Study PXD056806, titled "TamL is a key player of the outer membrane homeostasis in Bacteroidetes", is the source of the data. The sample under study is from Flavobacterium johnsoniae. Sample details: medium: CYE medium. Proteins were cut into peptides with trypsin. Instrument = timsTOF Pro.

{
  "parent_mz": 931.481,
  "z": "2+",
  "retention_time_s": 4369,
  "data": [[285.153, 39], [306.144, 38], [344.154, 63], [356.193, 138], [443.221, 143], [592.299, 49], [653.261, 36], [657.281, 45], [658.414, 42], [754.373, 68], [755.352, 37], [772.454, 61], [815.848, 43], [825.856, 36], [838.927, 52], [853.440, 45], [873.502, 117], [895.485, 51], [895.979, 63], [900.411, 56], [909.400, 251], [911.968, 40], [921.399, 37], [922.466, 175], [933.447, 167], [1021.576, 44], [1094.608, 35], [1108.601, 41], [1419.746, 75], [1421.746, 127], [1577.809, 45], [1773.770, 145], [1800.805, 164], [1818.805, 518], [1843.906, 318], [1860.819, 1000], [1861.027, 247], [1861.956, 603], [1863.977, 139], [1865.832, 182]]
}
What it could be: {"NAVASPADGLLVYDTDLK": 0.90}
Mods: none | Molecular formula: C82H132N20O29 | Monoisotopic mass: 1860.9469 Da | Species: Flavobacterium johnsoniae | Observed mass: 1860.947 Da | Order not fixed by the main ion series: N1-A2, P6-L11, Y13-K18
What each peak is: b3 at 285.153; b4 at 356.193; b5 at 443.221; y6 at 754.373; y16++ at 838.927; y7 at 853.440; precursor-H2O++ at 922.466; b12 at 1108.601; y13 at 1419.746; y15 at 1577.809; precursor at 1861.956